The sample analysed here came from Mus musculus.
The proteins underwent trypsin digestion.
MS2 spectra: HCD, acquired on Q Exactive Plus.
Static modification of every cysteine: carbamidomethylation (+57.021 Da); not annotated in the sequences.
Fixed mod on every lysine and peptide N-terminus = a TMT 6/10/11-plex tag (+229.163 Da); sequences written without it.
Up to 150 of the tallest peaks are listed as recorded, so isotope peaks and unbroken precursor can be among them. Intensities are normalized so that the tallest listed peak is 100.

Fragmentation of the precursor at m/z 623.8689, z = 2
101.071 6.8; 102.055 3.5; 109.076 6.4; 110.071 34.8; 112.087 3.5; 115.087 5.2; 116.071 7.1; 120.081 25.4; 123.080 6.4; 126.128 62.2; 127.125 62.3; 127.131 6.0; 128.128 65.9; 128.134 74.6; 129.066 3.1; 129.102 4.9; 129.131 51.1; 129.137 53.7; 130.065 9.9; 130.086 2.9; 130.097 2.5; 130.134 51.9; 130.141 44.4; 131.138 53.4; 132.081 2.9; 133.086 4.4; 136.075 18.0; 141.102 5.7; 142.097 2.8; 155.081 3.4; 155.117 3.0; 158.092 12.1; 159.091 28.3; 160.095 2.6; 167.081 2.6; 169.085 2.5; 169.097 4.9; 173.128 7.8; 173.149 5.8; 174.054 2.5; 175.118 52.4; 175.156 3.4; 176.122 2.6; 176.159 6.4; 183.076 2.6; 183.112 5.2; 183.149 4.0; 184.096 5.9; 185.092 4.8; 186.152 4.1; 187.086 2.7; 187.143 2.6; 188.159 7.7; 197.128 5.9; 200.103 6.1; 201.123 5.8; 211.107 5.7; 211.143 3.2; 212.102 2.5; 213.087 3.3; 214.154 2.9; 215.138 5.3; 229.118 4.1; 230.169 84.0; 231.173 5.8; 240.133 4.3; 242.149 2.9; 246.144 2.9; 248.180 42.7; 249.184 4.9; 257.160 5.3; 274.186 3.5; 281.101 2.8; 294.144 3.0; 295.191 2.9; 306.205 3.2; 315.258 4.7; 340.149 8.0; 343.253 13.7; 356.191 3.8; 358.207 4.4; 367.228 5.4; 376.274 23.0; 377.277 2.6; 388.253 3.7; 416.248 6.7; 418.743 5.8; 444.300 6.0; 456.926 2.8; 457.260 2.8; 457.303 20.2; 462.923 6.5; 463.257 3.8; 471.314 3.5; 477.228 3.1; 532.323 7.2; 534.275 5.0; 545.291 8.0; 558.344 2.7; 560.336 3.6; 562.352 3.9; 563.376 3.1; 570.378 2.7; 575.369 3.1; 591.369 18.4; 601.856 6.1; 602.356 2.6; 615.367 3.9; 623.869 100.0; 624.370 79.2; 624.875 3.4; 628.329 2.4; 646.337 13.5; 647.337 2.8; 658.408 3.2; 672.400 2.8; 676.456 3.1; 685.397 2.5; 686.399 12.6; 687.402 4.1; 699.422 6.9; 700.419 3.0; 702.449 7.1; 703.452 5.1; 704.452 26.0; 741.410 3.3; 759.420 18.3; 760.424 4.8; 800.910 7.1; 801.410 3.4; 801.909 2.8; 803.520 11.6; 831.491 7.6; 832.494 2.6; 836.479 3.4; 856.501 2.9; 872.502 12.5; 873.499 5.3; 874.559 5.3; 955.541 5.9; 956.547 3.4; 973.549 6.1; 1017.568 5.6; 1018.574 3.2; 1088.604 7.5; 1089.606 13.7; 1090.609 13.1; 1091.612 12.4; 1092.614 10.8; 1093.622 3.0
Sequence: WETLLTVR
Probability correct: 99%
Close rivals: none
PTMs: only the fixed ones; Calculated mass: 1245.7284 Da; Intensity explained: 60%; Bonds covered: 7 of 7; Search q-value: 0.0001; Protein match: Protein Aster-B (Gramd1b, Q80TI0); Residues the ladder does not order: none
Labelled peaks:
ion	m/z
y1	175.118
y2	274.186
y6	702.449
y7	831.491
b1	416.248
b2	545.291
b3	646.337
b4	759.420
b5	872.502
b6	973.549
y1-NH3	158.092
y2-NH3	257.160
y3-NH3	358.207
b3-H2O	628.329
b4-H2O	741.410
b6-H2O	955.541
a1	388.253
precursor(2+)	623.869
int(ETLL)	457.260
imm(E)	102.055
imm(R-NH3)	112.087
imm(W)	159.091
whole tag	230.169
reporter	126.128
reporter	127.125
reporter	127.131
reporter	128.128
reporter	128.134
reporter	129.131
reporter	129.137
reporter	130.134
reporter	130.141
reporter	131.138
imm(W) 13C	160.095
y1 13C	176.122
whole tag 13C	231.173
precursor(2+) 13C	624.370
precursor(2+) 13C2	624.875
b3 13C	647.337
y6 13C	703.452
b4 13C	760.424
y7 13C	832.494
b5 13C	873.499
b6-H2O 13C	956.547